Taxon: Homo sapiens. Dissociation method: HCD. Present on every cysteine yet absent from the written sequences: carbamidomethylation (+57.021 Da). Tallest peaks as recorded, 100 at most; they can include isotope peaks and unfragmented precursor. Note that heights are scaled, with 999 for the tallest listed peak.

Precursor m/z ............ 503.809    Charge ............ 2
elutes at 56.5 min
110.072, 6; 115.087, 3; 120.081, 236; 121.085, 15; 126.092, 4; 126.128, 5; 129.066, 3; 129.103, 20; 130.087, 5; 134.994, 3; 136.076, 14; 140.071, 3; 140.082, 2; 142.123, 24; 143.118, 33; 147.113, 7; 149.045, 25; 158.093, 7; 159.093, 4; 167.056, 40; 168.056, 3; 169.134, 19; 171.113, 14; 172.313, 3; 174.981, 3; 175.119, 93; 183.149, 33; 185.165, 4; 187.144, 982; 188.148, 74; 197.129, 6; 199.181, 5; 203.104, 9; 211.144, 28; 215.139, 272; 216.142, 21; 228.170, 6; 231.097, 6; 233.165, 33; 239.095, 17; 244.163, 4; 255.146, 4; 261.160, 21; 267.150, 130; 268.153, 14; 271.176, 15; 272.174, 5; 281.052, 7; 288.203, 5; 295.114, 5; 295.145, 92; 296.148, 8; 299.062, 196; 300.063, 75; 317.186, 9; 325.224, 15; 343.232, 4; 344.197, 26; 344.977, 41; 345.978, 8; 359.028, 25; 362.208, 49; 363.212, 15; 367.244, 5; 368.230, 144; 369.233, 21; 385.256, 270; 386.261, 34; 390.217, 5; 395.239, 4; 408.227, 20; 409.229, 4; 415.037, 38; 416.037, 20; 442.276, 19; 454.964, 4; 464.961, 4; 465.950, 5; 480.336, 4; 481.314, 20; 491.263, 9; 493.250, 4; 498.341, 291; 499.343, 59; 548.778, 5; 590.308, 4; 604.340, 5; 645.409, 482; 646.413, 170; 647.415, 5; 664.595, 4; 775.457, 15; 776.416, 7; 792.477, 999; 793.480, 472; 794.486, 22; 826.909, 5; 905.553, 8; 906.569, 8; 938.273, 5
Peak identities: 792.477 y6, 187.144 a2, 645.409 y5, 793.480 y6 isotope, 498.341 y4, 215.139 b2, 385.256 y3, 120.081 F immonium, 646.413 y5 isotope, 368.230 y3-NH3, 267.150 internal-FF-CO, 175.119 y1, 295.145 internal-FF, 188.148 a2 isotope, 499.343 y4 isotope, 362.208 b3, 386.261 y3 isotope, 183.149 internal-LP-CO, 233.165 internal-LF-CO, 211.144 internal-LP, 344.197 b3-H2O, 794.486 y6 2nd isotope, 216.142 b2 isotope, 369.233 y3-NH3 isotope, 261.160 internal-LF, 408.227 internal-LFF, 481.314 y4-NH3, 363.212 b3 isotope, 121.085 F immonium isotope, 271.176 y2-NH3, 775.457 y6-NH3, 268.153 internal-FF-CO isotope, 491.263 b4-H2O, 905.553 y7, 296.148 internal-FF isotope, 158.093 y1-NH3, 197.129 b2-H2O, 367.244 y3-H2O, 647.415 y5 2nd isotope, 288.203 y2, 409.229 internal-LFF isotope
Proposed peptide: TLFFLPIR, very high
Modified residues: none; Calculated monoisotopic mass: 1005.6011 Da; Bonds covered: 7 of 7; Taxon: Homo sapiens; Neutral mass: 1005.603 Da; Order not fixed by the main ion series: none